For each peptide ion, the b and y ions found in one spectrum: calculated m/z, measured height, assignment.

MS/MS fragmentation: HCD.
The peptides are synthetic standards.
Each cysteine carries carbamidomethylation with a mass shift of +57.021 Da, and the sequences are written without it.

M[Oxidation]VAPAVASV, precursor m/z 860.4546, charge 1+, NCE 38
205.118 130 y2
247.111 789 b2
276.155 40 y3
318.148 999 b3
375.224 20 y4
415.201 150 b4
486.238 140 b5
543.314 110 y6
585.307 30 b6

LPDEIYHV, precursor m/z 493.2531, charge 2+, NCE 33
211.144 60 b2
255.145 220 y2
326.171 20 b3
418.208 200 y3
434.714 20 b7++
436.711 999 y7++
455.214 130 b4
531.293 80 y4
568.298 30 b5
660.335 150 y5
775.362 390 y6
872.415 300 y7

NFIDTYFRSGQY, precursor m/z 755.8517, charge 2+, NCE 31
182.081 40 y1
262.119 739 b2
310.140 20 y2
375.203 360 b3
490.230 40 b4
591.277 30 b5
610.294 140 y5
757.363 340 y6
920.426 250 y7
1021.474 370 y8
1057.510 40 b8
1136.501 999 y9
1144.542 10 b9
1201.564 30 b10
1249.585 569 y10
1329.622 10 b11

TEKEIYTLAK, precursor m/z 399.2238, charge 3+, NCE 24
147.113 200 y1
166.121 20 y3++
216.644 90 y4++
218.150 410 y2
231.098 120 b2
244.621 20 b4++
298.176 110 y5++
301.163 20 b5++
331.234 360 y3
359.193 60 b3
382.695 20 b6++
432.282 999 y4
433.219 30 b7++
483.287 200 y8++
488.235 300 b4
547.808 80 y9++
595.345 430 y5
601.319 420 b5
708.429 50 y6
764.383 70 b6
837.472 90 y7
865.430 30 b7

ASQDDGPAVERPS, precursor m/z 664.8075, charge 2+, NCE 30
159.076 120 b2
203.103 230 y2
287.135 50 b3
359.204 320 y3
378.206 130 y7++
402.162 130 b4
488.246 819 y4
517.189 110 b5
563.760 20 b11++
574.210 50 b6
585.773 150 y11++
587.315 509 y5
629.289 50 y12++
658.352 140 y6
671.263 20 b7
742.300 60 b8
755.405 859 y7
812.426 999 y8
841.369 50 b9
927.453 490 y9
1042.480 679 y10
1126.512 80 b11
1170.539 60 y11

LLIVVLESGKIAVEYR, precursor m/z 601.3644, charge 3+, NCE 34
175.119 110 y1
227.175 999 b2
338.182 400 y2
340.259 190 b3
439.328 70 b4
439.758 30 y7++
467.225 130 y3
468.269 30 y8++
511.785 150 y9++
538.396 30 b5
566.293 160 y4
576.306 240 y10++
632.848 629 y11++
637.330 430 y5
682.383 779 y12++
731.917 699 y13++
750.414 370 y6
788.459 619 y14++
845.001 90 y15++
878.509 120 y7
935.531 250 y8
1022.563 470 y9
1151.605 430 y10
1264.690 270 y11
1363.758 110 y12
1462.826 20 y13

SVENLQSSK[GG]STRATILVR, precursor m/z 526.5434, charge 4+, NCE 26
175.119 30 y1
187.108 410 b2
316.150 30 b3
387.271 30 y3
414.774 20 y7++
420.258 10 y10+++
430.193 30 b4
449.269 40 y11+++
465.298 40 y8++
478.279 90 y12+++
500.355 20 y4
508.814 170 y9++
520.965 70 y13+++
543.277 40 b5
544.273 10 b9++
558.660 140 y14+++
596.674 160 y15+++
629.883 100 y10++
639.689 999 y16+++
643.685 20 b17+++
672.711 50 y17+++
673.399 240 y11++
716.915 839 y12++
780.944 470 y13++
837.487 220 y14++
894.508 20 y15++